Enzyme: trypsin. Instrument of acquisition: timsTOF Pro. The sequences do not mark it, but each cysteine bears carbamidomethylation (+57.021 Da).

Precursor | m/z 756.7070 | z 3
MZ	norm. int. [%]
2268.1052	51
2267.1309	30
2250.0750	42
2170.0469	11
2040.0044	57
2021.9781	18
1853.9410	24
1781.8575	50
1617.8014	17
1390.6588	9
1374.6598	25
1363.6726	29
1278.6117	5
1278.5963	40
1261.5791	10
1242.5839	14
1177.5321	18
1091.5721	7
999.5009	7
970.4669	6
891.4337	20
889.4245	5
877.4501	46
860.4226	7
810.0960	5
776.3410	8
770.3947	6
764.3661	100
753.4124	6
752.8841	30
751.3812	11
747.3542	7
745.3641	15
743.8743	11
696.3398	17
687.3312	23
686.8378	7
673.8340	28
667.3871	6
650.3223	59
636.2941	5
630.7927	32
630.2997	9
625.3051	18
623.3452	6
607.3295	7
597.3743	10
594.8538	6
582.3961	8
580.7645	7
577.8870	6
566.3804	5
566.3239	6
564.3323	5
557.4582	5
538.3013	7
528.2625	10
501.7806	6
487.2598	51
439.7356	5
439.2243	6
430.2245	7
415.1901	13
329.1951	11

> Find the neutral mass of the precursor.
2267.099 Da, from (m/z − 1.00728) × 3.

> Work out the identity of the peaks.
329.1951 -> y3; 487.2598 -> y5; 650.3223 -> y6; 764.3661 -> y7; 877.4501 -> y8; 439.2243 -> y8++; 1091.5721 -> y10; 1853.9410 -> y16; 2040.0044 -> y18; 415.1901 -> b4; 528.2625 -> b5; 1177.5321 -> b10; 1278.5963 -> b11; 696.3398 -> b12++; 752.8841 -> b13++; 1781.8575 -> b15; 891.4337 -> b15++; 970.4669 -> b17++; 747.3542 -> y7-NH3; 860.4226 -> y8-NH3; 430.2245 -> y8-H2O++; 2021.9781 -> y18-H2O; 580.7645 -> b10-NH3++; 1261.5791 -> b11-NH3; 630.7927 -> b11-H2O++; 1374.6598 -> b12-NH3; 687.3312 -> b12-H2O++; 743.8743 -> b13-H2O++; 2268.1052 -> prec

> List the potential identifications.
VEN(+0.98)ALDKDYQTILNYGTPGR, probability 0.90

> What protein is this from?
Vitamin B12 receptor (CCNA_01826, A0A0H3C7I0), residues 621 to 640.